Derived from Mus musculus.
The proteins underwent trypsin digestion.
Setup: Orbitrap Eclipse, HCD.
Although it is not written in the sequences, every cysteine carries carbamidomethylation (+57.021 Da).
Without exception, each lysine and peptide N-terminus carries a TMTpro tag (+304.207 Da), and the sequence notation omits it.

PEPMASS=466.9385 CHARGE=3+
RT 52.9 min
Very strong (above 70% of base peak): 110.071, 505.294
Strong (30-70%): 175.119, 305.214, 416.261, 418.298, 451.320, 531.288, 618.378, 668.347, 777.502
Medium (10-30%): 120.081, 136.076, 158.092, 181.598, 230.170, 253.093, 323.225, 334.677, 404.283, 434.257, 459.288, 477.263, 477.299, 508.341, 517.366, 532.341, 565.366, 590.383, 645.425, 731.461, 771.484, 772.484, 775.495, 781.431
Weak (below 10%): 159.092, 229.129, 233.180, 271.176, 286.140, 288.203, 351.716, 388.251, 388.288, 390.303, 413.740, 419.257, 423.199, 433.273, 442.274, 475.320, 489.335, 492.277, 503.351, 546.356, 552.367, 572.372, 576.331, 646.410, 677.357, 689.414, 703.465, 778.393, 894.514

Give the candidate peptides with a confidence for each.
T[+27.9949]ALIHDGLAR, high

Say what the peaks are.
110.071 (imm(H)), 158.092 (y1-NH3), 175.119 (y1), 229.129 (y2-NH3), 253.093 (internal HD), 286.140 (internal DGL), 305.214 (whole tag), 334.677 (y6 2+), 416.261 (y4), 423.199 (internal IHDG), 434.257 (b1), 477.299 (a2), 492.277 (b6 2+), 505.294 (b2), 531.288 (y5), 590.383 (a3), 618.378 (b3), 668.347 (y6), 703.465 (a4), 731.461 (b4), 781.431 (y7), 894.514 (y8)

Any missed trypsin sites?
No site was missed.

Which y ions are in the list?
y1, y4, y5, y6, y7 and y8.

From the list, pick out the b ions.
b1, b2, b3, b4 and b6.